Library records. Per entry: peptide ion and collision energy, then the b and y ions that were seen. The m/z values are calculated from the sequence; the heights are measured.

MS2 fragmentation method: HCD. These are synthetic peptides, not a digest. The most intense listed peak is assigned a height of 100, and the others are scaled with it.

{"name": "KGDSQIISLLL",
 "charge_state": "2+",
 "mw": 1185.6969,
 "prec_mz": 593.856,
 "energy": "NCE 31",
 "Mz": [132.102, 245.186, 371.708, 415.224, 516.241, 629.325, 742.409, 829.441, 942.525, 1055.609],
 "ab": [17, 27, 7, 11, 15, 33, 23, 46, 100, 14],
 "ion": ["y1", "y2", "b7++", "b8++", "b5", "b6", "b7", "b8", "b9", "b10"]}

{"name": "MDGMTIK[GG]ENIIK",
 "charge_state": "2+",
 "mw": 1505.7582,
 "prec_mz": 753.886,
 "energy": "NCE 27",
 "Mz": [147.113, 247.075, 260.197, 304.096, 373.281, 435.137, 486.298, 487.324, 536.184, 536.822, 602.342, 616.366, 630.853, 649.268, 688.366, 858.504, 891.406, 971.588, 1020.449, 1072.636, 1203.677, 1247.576, 1260.698, 1360.660, 1375.725],
 "ab": [32, 13, 27, 63, 8, 11, 6, 17, 10, 18, 14, 35, 34, 8, 24, 100, 12, 58, 4, 100, 10, 13, 16, 12, 11],
 "ion": ["y1", "b2", "y2", "b3", "y3", "b4", "y7++", "y4", "b5", "y8++", "y9++", "y5", "y10++", "b6", "y11++", "y6", "b7", "y7", "b8", "y8", "y9", "b10", "y10", "b11", "y11"]}

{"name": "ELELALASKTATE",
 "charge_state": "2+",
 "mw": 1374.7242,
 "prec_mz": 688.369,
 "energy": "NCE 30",
 "Mz": [148.060, 243.134, 249.108, 372.177, 421.193, 485.261, 549.288, 556.298, 636.320, 669.382, 707.357, 740.419, 820.441, 891.478, 1004.562, 1056.594, 1133.605],
 "ab": [33, 87, 52, 90, 6, 27, 37, 43, 74, 14, 100, 10, 86, 71, 23, 5, 13],
 "ion": ["y1", "b2", "y2", "b3", "y4", "b4", "y5", "b5", "y6", "b6", "y7", "b7", "y8", "y9", "y10", "b10", "y11"]}

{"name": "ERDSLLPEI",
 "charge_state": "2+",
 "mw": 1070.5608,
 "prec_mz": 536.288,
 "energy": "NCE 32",
 "Mz": [132.102, 261.145, 358.197, 401.178, 406.219, 471.281, 488.210, 601.294, 714.378, 940.473],
 "ab": [10, 4, 47, 1, 1, 2, 2, 24, 100, 20],
 "ion": ["y1", "y2", "y3", "b3", "b7++", "y4", "b4", "b5", "b6", "b8"]}

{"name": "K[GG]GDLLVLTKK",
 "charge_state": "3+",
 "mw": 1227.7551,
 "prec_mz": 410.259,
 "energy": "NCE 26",
 "Mz": [147.113, 245.173, 275.208, 294.708, 351.250, 376.255, 407.792, 415.194, 489.340, 493.816, 528.278, 588.408, 641.362, 701.492, 740.430, 986.624],
 "ab": [8, 14, 12, 25, 4, 39, 5, 16, 100, 6, 55, 69, 62, 10, 15, 5],
 "ion": ["y1", "y4++", "y2", "y5++", "y6++", "y3", "y7++", "b3", "y4", "y9++", "b4", "y5", "b5", "y6", "b6", "y9"]}

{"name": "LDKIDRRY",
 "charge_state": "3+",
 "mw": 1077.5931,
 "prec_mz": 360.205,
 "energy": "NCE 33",
 "Mz": [182.081, 229.118, 247.645, 305.159, 338.182, 357.213, 361.701, 371.216, 425.748, 483.262, 494.283, 609.310, 722.394],
 "ab": [15, 3, 37, 4, 10, 9, 15, 2, 83, 100, 13, 1, 2],
 "ion": ["y1", "b2", "y3++", "y4++", "y2", "b3", "y5++", "b6++", "y6++", "y7++", "y3", "y4", "y5"]}

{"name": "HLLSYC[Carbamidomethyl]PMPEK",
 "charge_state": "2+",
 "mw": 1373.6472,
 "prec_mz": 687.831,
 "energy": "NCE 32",
 "Mz": [147.113, 251.150, 276.155, 364.234, 373.208, 387.684, 436.210, 451.266, 504.249, 601.301, 614.330, 761.332, 774.360, 871.413, 924.395, 1002.454, 1011.427, 1124.511, 1228.549, 1237.596],
 "ab": [12, 100, 7, 12, 88, 7, 3, 5, 5, 36, 7, 11, 22, 2, 9, 15, 28, 68, 2, 21],
 "ion": ["y1", "b2", "y2", "b3", "y3", "b6++", "b7++", "b4", "y4", "y5", "b5", "y6", "b6", "b7", "y7", "b8", "y8", "y9", "b10", "y10"]}

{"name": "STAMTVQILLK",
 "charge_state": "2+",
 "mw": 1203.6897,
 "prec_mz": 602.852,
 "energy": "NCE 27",
 "Mz": [147.113, 189.087, 260.124, 260.197, 373.281, 391.165, 486.365, 492.212, 614.424, 713.492, 814.540, 832.423, 945.580, 1016.617],
 "ab": [21, 30, 24, 17, 11, 4, 8, 3, 22, 36, 100, 3, 63, 70],
 "ion": ["y1", "b2", "b3", "y2", "y3", "b4", "y4", "b5", "y5", "y6", "y7", "b8", "y8", "y9"]}

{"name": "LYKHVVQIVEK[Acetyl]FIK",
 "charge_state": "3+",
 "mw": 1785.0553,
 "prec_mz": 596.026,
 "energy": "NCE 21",
 "Mz": [147.113, 260.197, 277.155, 370.726, 403.245, 407.265, 434.756, 459.787, 491.298, 523.816, 540.832, 573.350, 577.371, 605.353, 641.377, 690.406, 691.414, 706.413, 740.445, 755.461, 763.940, 805.482, 820.482, 836.993, 868.504, 918.566, 981.588, 1046.625],
 "ab": [18, 3, 14, 32, 20, 3, 57, 12, 100, 26, 60, 10, 16, 17, 17, 13, 9, 62, 31, 82, 19, 87, 21, 42, 13, 59, 11, 30],
 "ion": ["y1", "y2", "b2", "b6++", "y6++", "y3", "b7++", "y7++", "b8++", "y8++", "b9++", "y9++", "y4", "b10++", "b5", "b11++", "y11++", "y5", "b6", "y12++", "b12++", "y6", "b13++", "y13++", "b7", "y7", "b8", "y8"]}

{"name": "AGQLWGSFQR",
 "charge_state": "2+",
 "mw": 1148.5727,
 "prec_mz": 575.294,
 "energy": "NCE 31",
 "Mz": [129.066, 175.119, 257.124, 303.178, 370.208, 390.693, 450.246, 511.264, 537.278, 556.288, 594.299, 613.309, 700.341, 780.379, 893.463, 1021.521],
 "ab": [10, 10, 58, 3, 12, 2, 5, 7, 11, 6, 87, 1, 1, 100, 39, 3],
 "ion": ["b2", "y1", "b3", "y2", "b4", "y6++", "y3", "y8++", "y4", "b5", "y5", "b6", "b7", "y6", "y7", "y8"]}

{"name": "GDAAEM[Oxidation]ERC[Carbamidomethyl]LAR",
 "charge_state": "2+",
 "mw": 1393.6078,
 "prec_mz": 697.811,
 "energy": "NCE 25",
 "Mz": [175.119, 244.093, 246.156, 315.130, 359.240, 444.173, 476.229, 519.271, 611.787, 675.372, 720.250, 1149.466, 1220.503],
 "ab": [8, 1, 1, 1, 1, 2, 4, 3, 100, 5, 2, 2, 3],
 "ion": ["y1", "b3", "y2", "b4", "y3", "b5", "y7++", "y4", "y10++", "y5", "b7", "b10", "b11"]}

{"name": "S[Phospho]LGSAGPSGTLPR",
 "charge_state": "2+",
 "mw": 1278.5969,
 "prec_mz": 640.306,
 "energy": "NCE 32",
 "Mz": [175.119, 272.172, 281.090, 338.111, 364.208, 385.256, 392.719, 425.143, 428.238, 471.754, 486.303, 500.265, 543.325, 630.357, 727.410, 784.431, 855.468, 942.500, 999.522, 1112.606],
 "ab": [2, 16, 9, 7, 12, 5, 7, 2, 3, 3, 4, 3, 9, 7, 60, 100, 45, 57, 27, 1],
 "ion": ["y1", "y2", "b2", "b3", "y7++", "y3", "y8++", "b4", "y9++", "y10++", "y4", "y11++", "y5", "y6", "y7", "y8", "y9", "y10", "y11", "y12"]}

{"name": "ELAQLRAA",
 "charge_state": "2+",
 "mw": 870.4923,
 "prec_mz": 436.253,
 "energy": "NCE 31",
 "Mz": [161.092, 243.134, 317.193, 430.277, 558.336, 629.373, 742.457],
 "ab": [3, 10, 19, 56, 48, 100, 4],
 "ion": ["y2", "b2", "y3", "y4", "y5", "y6", "y7"]}